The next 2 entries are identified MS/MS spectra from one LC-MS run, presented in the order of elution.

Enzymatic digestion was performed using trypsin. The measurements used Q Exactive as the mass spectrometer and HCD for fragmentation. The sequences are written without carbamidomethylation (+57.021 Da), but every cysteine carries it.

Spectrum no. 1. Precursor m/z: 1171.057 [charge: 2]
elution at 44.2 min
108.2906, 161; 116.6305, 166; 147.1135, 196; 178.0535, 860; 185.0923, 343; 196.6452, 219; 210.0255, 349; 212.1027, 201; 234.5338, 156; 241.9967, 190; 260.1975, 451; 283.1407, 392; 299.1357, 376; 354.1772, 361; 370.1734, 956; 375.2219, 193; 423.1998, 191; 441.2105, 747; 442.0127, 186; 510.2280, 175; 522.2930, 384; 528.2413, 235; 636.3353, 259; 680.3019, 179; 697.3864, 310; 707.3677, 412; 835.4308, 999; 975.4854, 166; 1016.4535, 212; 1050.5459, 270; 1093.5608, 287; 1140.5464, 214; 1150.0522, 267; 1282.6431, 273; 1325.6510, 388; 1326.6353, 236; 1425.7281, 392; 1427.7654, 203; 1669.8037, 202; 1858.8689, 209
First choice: SPNAASTSSNVTMTRGAAN(deam)FDIK [high]
Elemental formula: C96H157N29O37S
Share of listed intensity explained: 48%
Residues the ladder does not order: S1-P2, T7-V11, T12-M13, T14-N19
Peak identities:
| m/z | ion |
|---|---|
| 147.1135 | y1 |
| 185.0923 | b2 |
| 212.1027 | int PN |
| 260.1975 | y2 |
| 283.1407 | int PNA |
| 299.1357 | b3 |
| 354.1772 | int PNAA |
| 370.1734 | b4 |
| 375.2219 | y3 |
| 423.1998 | b5-H2O |
| 441.2105 | b5 |
| 510.2280 | b6-H2O |
| 522.2930 | y4 |
| 528.2413 | b6 |
| 975.4854 | y9-NH3 |
| 1016.4535 | b11 |
| 1093.5608 | y10 |
| 1325.6510 | y12 |

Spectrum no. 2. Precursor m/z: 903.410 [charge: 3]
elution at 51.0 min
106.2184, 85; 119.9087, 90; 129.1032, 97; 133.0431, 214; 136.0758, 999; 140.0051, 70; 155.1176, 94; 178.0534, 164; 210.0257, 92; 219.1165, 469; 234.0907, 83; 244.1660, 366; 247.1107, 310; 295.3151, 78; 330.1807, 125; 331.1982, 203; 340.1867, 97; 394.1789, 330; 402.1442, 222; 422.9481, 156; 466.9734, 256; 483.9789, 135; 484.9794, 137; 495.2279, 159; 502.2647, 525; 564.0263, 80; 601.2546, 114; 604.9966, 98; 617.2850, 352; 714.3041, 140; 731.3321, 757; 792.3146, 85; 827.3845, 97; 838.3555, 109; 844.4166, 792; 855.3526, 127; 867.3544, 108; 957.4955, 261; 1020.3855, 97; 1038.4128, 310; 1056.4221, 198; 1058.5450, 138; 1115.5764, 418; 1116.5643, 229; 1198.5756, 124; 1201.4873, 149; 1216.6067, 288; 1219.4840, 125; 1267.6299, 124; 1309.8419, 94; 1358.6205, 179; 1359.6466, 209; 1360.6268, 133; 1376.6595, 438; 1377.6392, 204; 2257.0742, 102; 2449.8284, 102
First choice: M(ox)VFTSSADGGSYICTGTLLNN(deam)GNSPK [very high]
Elemental formula: C113H178N30O43S2
Share of listed intensity explained: 69%
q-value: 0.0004
Residues the ladder does not order: M1-V2, S5-D8, G9-S11, G22-N23, P25-K26
Peak identities:
| m/z | ion |
|---|---|
| 129.1032 | y1-H2O |
| 133.0431 | immonium C(cam) |
| 136.0758 | immonium Y |
| 219.1165 | a2 |
| 244.1660 | y2 |
| 247.1107 | b2 |
| 330.1807 | b3-CH4SO |
| 331.1982 | y3 |
| 394.1789 | b3 |
| 495.2279 | b4 |
| 502.2647 | y5 |
| 617.2850 | y6 |
| 714.3041 | y7-NH3 |
| 731.3321 | y7 |
| 827.3845 | y8-NH3 |
| 844.4166 | y8 |
| 855.3526 | b8 |
| 957.4955 | y9 |
| 1038.4128 | b11-H2O |
| 1056.4221 | b11 |
| 1058.5450 | y10 |
| 1115.5764 | y11 |
| 1201.4873 | b12-H2O |
| 1216.6067 | y12 |
| 1219.4840 | b12 |
| 1358.6205 | y13-H2O |
| 1376.6595 | y13 |